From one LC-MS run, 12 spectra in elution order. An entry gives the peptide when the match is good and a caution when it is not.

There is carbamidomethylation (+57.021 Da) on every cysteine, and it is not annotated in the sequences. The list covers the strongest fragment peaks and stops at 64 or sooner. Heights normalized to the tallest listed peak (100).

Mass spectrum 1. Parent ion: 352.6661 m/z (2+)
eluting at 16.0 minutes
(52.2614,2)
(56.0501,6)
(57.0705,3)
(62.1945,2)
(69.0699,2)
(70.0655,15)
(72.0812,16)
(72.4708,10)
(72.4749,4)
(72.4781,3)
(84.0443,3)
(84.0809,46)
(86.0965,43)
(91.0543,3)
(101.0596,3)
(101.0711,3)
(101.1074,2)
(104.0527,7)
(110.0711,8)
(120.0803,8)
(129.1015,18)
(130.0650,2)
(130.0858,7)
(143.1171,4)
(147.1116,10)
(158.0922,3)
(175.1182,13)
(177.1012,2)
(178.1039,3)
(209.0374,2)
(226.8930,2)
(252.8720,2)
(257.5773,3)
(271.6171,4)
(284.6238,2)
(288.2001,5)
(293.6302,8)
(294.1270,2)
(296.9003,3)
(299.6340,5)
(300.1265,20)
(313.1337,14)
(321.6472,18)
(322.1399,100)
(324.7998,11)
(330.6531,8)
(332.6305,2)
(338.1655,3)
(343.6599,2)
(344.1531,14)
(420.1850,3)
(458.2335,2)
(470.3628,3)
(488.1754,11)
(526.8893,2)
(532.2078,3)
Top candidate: none found

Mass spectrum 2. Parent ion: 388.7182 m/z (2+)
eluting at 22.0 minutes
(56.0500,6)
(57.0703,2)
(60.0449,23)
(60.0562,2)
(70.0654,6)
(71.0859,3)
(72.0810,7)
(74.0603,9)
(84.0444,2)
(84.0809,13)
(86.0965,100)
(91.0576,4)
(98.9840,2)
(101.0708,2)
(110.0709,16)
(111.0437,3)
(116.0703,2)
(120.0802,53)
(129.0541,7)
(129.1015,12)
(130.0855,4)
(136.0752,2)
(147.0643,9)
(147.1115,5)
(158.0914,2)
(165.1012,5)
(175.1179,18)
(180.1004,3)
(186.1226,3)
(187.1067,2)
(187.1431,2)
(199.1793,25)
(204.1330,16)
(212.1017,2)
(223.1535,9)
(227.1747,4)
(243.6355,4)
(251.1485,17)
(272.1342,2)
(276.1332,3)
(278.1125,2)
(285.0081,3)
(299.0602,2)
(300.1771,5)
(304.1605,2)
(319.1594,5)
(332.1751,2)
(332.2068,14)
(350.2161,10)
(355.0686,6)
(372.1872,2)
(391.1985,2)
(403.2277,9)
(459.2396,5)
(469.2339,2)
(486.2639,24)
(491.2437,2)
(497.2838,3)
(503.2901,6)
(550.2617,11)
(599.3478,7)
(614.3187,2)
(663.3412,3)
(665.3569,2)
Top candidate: unidentified

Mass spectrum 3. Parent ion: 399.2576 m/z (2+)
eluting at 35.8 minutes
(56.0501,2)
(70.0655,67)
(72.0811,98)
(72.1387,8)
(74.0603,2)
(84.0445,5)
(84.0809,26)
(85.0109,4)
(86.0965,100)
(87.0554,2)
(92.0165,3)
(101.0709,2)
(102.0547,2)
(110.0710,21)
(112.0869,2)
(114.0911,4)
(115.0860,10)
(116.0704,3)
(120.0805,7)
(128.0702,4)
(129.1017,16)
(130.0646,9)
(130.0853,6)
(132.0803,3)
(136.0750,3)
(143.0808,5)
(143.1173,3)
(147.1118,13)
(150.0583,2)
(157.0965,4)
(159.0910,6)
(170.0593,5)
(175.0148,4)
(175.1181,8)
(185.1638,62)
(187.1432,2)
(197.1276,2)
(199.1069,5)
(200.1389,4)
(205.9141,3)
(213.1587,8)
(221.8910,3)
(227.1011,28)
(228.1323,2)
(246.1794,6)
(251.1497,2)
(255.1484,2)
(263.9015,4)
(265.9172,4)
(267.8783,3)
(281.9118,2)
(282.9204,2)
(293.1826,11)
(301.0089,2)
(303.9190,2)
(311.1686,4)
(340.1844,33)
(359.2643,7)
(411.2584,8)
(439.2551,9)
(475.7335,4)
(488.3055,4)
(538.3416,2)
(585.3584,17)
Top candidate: VIPELVK - likely, 70%
Fragment annotation: L/I immonium at 86.10, V immonium at 72.08, P immonium at 70.07, a2 at 185.16, int(IPE) at 340.18, int(PE) at 227.10, K-NH3 immonium at 84.08, y5 at 585.36, y1-H2O at 129.10, y1 at 147.11, y5²⁺ at 293.18, b4 at 439.26, b2 at 213.16, a4 at 411.26, y3 at 359.26, y1-NH3 at 130.09, y2 at 246.18, E-H2O immonium at 84.04, int(PE-CO) at 199.11, y4 at 488.31, E immonium at 102.05

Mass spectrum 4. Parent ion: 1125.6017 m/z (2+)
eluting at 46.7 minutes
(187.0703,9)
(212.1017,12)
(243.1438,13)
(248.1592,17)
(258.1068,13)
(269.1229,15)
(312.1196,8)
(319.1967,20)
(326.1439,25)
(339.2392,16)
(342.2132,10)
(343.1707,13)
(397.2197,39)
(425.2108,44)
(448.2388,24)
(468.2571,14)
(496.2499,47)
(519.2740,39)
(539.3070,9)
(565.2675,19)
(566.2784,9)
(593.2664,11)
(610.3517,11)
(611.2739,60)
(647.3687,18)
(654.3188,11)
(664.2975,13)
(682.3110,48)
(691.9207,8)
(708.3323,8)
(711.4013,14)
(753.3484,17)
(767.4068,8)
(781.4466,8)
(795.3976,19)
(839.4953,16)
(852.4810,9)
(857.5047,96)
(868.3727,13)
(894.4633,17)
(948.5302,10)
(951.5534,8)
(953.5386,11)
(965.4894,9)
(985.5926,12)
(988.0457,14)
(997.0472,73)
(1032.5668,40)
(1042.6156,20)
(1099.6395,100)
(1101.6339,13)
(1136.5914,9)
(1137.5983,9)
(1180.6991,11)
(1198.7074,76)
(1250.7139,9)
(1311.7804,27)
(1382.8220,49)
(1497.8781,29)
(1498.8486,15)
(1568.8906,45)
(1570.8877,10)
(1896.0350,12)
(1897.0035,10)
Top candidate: no peptide assigned

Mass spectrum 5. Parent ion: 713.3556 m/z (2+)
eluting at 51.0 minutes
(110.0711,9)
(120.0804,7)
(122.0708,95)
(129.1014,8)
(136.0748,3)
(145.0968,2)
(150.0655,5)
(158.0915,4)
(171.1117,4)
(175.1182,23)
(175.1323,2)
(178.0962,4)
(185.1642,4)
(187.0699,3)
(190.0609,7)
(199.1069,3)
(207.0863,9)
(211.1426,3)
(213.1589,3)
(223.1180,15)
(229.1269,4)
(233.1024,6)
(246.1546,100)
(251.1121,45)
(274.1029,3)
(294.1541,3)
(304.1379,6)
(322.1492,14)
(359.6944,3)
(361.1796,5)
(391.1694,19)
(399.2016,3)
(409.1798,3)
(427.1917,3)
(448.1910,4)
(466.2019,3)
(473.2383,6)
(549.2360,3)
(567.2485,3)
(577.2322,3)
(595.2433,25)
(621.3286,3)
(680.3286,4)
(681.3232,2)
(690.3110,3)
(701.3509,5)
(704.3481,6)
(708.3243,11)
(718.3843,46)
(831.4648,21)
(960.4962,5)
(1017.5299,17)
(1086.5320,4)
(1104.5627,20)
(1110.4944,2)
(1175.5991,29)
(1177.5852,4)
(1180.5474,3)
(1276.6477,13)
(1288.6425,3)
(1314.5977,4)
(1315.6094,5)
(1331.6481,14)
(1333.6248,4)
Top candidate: none found

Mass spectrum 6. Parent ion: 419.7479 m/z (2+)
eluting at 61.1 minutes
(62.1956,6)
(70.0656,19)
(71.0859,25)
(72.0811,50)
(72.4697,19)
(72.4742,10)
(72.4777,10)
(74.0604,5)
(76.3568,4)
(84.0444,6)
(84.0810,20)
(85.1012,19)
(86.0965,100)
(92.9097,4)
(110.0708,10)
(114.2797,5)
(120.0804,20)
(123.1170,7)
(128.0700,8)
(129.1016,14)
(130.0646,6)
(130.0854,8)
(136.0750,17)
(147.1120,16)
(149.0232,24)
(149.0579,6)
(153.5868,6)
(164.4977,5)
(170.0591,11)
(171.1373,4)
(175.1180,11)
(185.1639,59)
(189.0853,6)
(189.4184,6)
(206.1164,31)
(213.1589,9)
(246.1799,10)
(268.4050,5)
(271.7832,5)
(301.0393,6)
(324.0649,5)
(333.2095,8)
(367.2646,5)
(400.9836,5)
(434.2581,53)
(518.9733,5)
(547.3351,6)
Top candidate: no reliable match

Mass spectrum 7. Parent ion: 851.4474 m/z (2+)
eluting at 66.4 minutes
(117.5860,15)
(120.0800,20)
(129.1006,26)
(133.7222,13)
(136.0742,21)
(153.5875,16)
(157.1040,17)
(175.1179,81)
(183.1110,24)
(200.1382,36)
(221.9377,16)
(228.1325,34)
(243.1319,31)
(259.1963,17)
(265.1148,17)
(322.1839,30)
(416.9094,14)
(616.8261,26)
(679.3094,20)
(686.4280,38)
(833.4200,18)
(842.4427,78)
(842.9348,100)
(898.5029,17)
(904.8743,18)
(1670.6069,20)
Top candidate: unassigned

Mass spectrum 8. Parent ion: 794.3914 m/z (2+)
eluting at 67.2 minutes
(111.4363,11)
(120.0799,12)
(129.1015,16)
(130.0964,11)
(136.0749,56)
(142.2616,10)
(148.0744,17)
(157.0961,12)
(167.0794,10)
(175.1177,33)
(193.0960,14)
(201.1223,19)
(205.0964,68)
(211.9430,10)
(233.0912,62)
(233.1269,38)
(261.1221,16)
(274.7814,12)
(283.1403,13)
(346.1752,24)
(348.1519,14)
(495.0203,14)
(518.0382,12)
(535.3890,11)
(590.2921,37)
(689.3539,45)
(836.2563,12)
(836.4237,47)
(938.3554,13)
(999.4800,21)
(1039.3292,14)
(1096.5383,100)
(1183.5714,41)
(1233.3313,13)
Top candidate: not identified

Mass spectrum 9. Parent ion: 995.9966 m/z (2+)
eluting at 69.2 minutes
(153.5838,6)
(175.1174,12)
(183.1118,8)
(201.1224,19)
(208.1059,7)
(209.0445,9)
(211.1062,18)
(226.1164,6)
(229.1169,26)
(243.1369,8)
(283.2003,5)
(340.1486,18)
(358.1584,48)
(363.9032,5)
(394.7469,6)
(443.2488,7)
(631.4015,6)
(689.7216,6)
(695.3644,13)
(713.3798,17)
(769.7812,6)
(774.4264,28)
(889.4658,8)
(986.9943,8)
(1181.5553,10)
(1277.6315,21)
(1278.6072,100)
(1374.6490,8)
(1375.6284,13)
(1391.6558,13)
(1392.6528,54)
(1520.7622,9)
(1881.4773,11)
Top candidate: no confident match

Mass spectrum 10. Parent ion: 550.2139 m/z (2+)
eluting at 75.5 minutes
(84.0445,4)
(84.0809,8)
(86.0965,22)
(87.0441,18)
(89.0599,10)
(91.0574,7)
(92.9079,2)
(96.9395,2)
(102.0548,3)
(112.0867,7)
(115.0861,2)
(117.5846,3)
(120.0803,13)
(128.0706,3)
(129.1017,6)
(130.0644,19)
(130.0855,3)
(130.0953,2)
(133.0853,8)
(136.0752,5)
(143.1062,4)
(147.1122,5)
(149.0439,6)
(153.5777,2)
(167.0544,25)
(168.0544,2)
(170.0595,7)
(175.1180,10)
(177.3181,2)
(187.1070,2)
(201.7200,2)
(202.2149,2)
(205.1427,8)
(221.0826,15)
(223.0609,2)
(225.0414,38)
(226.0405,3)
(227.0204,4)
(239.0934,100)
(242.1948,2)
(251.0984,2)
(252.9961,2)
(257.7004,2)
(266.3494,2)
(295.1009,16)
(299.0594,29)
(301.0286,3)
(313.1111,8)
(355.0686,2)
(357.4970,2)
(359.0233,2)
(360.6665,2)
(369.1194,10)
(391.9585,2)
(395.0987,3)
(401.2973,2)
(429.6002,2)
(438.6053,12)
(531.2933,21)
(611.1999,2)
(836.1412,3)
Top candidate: no peptide assigned

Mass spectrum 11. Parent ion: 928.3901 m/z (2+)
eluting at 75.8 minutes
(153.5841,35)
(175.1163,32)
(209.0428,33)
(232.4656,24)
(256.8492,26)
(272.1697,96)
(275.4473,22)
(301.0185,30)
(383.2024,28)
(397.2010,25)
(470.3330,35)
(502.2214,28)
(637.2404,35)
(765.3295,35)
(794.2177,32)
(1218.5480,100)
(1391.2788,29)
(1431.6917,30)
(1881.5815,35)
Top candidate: unassigned

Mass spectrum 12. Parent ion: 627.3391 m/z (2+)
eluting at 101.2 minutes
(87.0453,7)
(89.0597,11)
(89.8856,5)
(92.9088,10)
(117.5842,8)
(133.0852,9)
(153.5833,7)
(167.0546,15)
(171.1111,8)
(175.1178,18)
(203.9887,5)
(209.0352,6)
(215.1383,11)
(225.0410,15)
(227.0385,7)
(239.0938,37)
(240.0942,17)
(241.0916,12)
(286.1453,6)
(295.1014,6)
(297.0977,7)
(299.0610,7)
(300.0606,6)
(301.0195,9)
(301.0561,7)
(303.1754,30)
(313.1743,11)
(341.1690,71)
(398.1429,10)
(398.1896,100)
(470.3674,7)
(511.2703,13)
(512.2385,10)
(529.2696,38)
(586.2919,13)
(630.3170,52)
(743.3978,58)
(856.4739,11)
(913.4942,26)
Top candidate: no peptide assigned

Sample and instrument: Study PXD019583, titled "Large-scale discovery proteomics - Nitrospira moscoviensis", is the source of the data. Origin (species): Nitrospira moscoviensis. Sample conditions: run type: fraction series; strain: M-1; genome: NZ_CP011801.1; material: cells; medium: NOB mineral salts medium with nitrite; setting: membrane bioreactor, steady state; extract: soluble protein fraction, high pH reversed-phase fractionated; fraction: high pH fraction 4. The digest was prepared with trypsin. For these measurements the instrument was Q Exactive.